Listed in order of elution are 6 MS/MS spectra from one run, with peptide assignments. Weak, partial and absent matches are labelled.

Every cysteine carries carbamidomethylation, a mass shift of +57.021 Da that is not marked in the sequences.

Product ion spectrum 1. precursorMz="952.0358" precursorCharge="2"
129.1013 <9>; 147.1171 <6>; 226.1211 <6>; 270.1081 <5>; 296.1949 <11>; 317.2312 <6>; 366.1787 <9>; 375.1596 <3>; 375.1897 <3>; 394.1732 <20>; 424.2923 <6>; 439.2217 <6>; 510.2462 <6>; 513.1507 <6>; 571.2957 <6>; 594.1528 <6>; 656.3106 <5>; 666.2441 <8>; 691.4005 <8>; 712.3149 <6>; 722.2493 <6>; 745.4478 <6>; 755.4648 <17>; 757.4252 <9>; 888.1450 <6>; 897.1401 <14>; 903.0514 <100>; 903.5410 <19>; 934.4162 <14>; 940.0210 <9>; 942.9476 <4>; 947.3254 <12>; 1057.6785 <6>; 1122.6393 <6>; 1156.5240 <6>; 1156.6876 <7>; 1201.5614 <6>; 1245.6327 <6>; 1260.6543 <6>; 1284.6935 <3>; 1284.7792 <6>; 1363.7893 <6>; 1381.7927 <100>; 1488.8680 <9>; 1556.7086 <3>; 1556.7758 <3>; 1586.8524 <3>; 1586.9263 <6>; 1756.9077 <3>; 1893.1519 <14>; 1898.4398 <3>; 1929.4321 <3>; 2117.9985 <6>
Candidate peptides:
1) S[+79.9663]IIKPQVNVVTIVDGLK, 90%
Modifications: phosphorylation on S1; Error: -1.1 ppm; Residues the ladder does not order: S1-I3, V7-V10, T11-D14, G15-L16
Ion assignments:
147.1171: y1
745.4478: y7
1156.6876: y11
1284.7792: y12
1381.7927: y13
691.4005: y13^2+
755.4648: y14^2+
394.1732: b3
1586.8524: b14
1756.9077: b16
129.1013: y1-H2O
1363.7893: y13-H2O
296.1949: b3-H3PO4
424.2923: b4-H3PO4
571.2957: b10-NH3^2+
1488.8680: b14-H3PO4
366.1787: a3
903.0514: precursor-H3PO4^2+
226.1211: PQ internal
903.5410: precursor-H3PO4^2+ iso1

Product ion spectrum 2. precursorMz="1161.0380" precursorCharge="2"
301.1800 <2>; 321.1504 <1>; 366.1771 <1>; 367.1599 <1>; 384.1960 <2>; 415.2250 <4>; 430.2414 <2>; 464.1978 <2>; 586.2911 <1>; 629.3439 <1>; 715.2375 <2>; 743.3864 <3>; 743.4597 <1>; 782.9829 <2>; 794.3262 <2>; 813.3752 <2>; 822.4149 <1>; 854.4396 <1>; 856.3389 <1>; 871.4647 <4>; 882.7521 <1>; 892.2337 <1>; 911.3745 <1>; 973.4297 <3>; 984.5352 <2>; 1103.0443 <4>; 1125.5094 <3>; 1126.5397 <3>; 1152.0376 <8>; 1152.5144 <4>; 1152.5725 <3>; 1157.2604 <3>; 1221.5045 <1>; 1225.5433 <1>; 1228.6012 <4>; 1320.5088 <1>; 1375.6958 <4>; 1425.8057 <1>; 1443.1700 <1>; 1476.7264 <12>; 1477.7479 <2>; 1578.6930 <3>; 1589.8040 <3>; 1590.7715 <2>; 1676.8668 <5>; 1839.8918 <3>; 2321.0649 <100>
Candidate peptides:
1) QSS[+79.9663]VYSLTFDELQNTLGGPGK, 45%
2) QS[+79.9663]SVYSLTFDELQNTLGGPGK, 40%
3) QSSVY[+79.9663]SLTFDELQNTLGGPGK, 10%
Same sequence; the site is what is uncertain.
Ion assignments under the best match:
301.1800: y3
415.2250: y5
629.3439: y7
743.3864: y8
871.4647: y9
984.5352: y10
1228.6012: y12
1375.6958: y13
1476.7264: y14
1589.8040: y15
1676.8668: y16
1839.8918: y17
1578.6930: b13
854.4396: y9-NH3
384.1960: b4-H3PO4
715.2375: b6-NH3
1320.5088: b11-NH3
1152.0376: precursor-H2O^2+
1152.5144: precursor-NH3^2+
2321.0649: precursor
1477.7479: y14 iso1

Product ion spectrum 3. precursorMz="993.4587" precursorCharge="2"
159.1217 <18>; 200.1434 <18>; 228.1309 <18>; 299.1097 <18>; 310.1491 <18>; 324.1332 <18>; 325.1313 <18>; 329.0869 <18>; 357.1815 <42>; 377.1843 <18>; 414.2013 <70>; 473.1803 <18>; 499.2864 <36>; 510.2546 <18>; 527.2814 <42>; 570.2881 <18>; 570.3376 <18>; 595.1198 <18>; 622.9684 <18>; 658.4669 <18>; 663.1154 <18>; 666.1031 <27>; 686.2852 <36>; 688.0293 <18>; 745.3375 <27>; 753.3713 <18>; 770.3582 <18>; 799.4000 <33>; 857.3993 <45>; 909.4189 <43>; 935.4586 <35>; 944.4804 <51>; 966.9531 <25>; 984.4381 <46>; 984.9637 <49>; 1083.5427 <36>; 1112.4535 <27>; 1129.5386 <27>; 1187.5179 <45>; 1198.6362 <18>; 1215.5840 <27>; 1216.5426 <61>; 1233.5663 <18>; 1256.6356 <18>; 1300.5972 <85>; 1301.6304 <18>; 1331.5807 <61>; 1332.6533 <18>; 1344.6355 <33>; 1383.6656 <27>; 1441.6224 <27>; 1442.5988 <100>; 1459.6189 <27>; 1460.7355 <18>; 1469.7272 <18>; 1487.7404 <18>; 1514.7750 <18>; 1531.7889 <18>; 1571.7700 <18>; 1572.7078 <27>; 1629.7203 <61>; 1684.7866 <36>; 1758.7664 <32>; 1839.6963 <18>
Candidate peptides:
1) NLEGIQDSSDQITTS[+79.9663]LGK, 70%
2) NLEGIQDSSDQITT[+79.9663]SLGK, 20%
3) NLEGIQDSSDQIT[+79.9663]TSLGK, 10%
Same sequence; the site is what is uncertain.
Ion assignments under the best match:
686.2852: y6
799.4000: y7
1129.5386: y10
1216.5426: y11
1331.5807: y12
1459.6189: y13
1572.7078: y14
1629.7203: y15
1758.7664: y16
228.1309: b2
357.1815: b3
414.2013: b4
527.2814: b5
770.3582: b7
857.3993: b8
1187.5179: b11
1300.5972: b12
909.4189: y8-H2O
1112.4535: y10-NH3
1233.5663: y12-H3PO4
1441.6224: y13-H2O
1442.5988: y13-NH3
1531.7889: y15-H3PO4
510.2546: b5-NH3
753.3713: b7-NH3
1383.6656: b13-H2O
1571.7700: b15-H3PO4
1684.7866: b16-H3PO4
200.1434: a2
499.2864: a5
944.4804: precursor-H3PO4^2+
984.4381: precursor-H2O^2+
984.9637: precursor-NH3^2+

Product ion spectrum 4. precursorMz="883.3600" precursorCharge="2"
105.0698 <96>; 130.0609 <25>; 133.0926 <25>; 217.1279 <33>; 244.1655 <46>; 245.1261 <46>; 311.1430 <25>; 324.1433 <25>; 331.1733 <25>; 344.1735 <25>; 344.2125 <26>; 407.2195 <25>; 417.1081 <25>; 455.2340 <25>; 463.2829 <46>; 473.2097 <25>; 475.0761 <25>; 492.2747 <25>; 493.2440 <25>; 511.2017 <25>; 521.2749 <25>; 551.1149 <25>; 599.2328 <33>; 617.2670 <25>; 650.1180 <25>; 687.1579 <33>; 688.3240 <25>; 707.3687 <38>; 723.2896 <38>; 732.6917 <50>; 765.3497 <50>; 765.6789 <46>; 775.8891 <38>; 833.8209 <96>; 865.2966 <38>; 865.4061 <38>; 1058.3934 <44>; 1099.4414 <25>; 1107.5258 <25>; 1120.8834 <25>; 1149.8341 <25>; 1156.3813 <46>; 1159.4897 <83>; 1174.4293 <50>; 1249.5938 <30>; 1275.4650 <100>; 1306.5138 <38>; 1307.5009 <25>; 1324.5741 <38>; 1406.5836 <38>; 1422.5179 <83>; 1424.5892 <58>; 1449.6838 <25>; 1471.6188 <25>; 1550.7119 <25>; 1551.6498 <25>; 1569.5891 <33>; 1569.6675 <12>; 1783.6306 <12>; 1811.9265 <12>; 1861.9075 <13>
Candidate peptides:
1) VPFFTDDEESSST[+79.9663]PK, 55%
2) VPFFTDDEESS[+79.9663]STPK, 20%
3) VPFFTDDEESSS[+79.9663]TPK, 15%
4) VPFFTDDEES[+79.9663]SSTPK, 10%
Same sequence; the site is what is uncertain.
Ion assignments under the best match:
244.1655: y2
599.2328: y5
1174.4293: y10
1275.4650: y11
1422.5179: y12
1569.5891: y13
833.8209: y14^2+
1156.3813: y10-H2O
1324.5741: y12-H3PO4
1471.6188: y13-H3PO4
1424.5892: b13-H3PO4
493.2440: PFFT internal
723.2896: PFFTDD internal

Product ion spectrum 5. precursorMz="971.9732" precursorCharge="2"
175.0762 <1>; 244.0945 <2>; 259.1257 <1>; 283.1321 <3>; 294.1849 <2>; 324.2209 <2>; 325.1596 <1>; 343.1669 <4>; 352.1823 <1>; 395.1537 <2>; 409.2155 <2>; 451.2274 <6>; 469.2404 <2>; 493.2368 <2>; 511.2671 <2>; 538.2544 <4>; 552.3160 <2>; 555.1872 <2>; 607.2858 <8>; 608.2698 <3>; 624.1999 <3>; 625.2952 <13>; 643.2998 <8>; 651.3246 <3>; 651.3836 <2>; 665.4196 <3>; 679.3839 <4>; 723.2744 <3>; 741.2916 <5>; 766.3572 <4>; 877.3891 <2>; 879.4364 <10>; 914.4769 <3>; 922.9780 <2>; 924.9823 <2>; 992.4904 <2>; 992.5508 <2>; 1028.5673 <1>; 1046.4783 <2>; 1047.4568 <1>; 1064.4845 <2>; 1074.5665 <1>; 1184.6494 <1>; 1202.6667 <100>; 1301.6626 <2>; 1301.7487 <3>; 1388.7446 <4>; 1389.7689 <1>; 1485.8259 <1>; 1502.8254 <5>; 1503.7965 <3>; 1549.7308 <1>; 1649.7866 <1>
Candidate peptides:
1) SSS[+79.9663]VNSVPLILDIEDFK, 60%
2) S[+79.9663]SSVNSVPLILDIEDFK, 20%
3) SS[+79.9663]SVNSVPLILDIEDFK, 20%
Same sequence; the site is what is uncertain.
Ion assignments under the best match:
294.1849: y2
409.2155: y3
538.2544: y4
651.3246: y5
766.3572: y6
879.4364: y7
992.5508: y8
1202.6667: y10
1301.7487: y11
651.3836: y11^2+
1388.7446: y12
1502.8254: y13
175.0762: b2
555.1872: b5
741.2916: b7
1064.4845: b10
1649.7866: b15
1184.6494: y10-H2O
1485.8259: y13-NH3
244.0945: b3-H3PO4
343.1669: b4-H3PO4
624.1999: b6-H2O
643.2998: b7-H3PO4
723.2744: b7-H2O
1046.4783: b10-H2O
1047.4568: b10-NH3
922.9780: precursor-H3PO4^2+
1389.7689: y12 iso1

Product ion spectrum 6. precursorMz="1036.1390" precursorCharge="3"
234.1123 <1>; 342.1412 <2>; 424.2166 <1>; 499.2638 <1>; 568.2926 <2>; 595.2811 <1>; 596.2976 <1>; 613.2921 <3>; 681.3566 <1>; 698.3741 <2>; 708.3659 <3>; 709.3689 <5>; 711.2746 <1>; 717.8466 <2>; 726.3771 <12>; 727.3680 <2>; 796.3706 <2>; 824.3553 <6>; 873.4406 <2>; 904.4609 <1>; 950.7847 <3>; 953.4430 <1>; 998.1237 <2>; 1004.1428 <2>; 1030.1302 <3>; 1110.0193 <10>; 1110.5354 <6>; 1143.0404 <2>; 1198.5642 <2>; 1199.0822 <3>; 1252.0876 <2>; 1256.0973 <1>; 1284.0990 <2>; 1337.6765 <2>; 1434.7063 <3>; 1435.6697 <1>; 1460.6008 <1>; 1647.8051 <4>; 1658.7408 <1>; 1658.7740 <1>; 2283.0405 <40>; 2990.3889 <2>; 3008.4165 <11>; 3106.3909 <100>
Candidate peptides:
1) AS[+79.9663]LSTGNIPEM[+15.9949]FDGRPSFTEGSGLEASPR, 35%
2) ASLS[+79.9663]TGNIPEM[+15.9949]FDGRPSFTEGSGLEASPR, 35%
3) ASLST[+79.9663]GNIPEM[+15.9949]FDGRPSFTEGSGLEASPR, 15%
Same sequence; the site is what is uncertain.
Ion assignments under the best match:
873.4406: y9
1434.7063: y14
717.8466: y14^2+
1647.8051: y16
2283.0405: y21
1198.5642: y22^2+
1284.0990: y24^2+
711.2746: b7
824.3553: b8
1252.0876: y24-CH4SO^2+
613.2921: b7-H3PO4
726.3771: b8-H3PO4
953.4430: b18-H3PO4^2+
796.3706: a8
1030.1302: precursor-H2O^3+
3106.3909: precursor
727.3680: b8-H3PO4 iso1
1199.0822: y22^2+ iso1

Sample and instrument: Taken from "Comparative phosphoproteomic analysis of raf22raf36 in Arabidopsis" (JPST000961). Sample source (organism): Arabidopsis thaliana. The study examines how the Raf-like kinases Raf36 and Raf22, which act downstream of SnRK2 kinases, shape abscisic acid (ABA) signalling in Arabidopsis. Phosphoproteomes of wild-type and raf22raf36-1 double mutant plants were compared to find proteins phosphorylated downstream of these kinases. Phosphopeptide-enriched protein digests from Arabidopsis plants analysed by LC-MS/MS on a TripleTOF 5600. The proteins had been digested by trypsin. Run on TripleTOF 5600.